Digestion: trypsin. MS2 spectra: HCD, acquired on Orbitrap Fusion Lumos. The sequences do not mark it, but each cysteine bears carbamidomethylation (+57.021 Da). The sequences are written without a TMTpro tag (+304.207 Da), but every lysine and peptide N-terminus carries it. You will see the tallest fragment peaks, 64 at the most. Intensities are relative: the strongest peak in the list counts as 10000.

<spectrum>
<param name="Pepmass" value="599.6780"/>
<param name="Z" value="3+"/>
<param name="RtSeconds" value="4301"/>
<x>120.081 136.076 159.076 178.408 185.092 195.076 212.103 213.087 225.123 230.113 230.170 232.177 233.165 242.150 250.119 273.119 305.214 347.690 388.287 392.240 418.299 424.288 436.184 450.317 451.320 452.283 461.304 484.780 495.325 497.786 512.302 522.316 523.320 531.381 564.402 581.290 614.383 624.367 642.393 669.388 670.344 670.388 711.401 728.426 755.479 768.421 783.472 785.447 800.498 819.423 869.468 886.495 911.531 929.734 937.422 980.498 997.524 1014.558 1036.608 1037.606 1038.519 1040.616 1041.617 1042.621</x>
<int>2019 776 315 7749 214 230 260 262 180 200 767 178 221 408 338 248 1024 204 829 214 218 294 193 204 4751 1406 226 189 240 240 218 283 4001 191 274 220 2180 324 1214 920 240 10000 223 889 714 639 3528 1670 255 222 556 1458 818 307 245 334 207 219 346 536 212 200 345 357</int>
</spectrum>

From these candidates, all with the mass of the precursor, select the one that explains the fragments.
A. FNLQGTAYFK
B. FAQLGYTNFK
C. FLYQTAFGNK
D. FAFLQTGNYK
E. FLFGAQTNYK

D, that is, FAFLQTGNYK.

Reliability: near certain, 99%
Ion assignments: y1 451.320, y2 614.383, y3 728.426, y4 785.447, y5 886.495, y6 1014.558, b1 452.283, b2 523.320, b3 670.388, b4 783.472, b5 911.531, y3-NH3 711.401, y4-NH3 768.421, y5-NH3 869.468, y6-NH3 997.524, a1 424.288, a2 495.325, a3 642.393, a4 755.479, int TG 159.076, int QT-H2O 212.103, int QT 230.113, int LQ 242.150, int TGN 273.119, int TGNY 436.184, imm(F) 120.081, imm(Y) 136.076, whole tag 305.214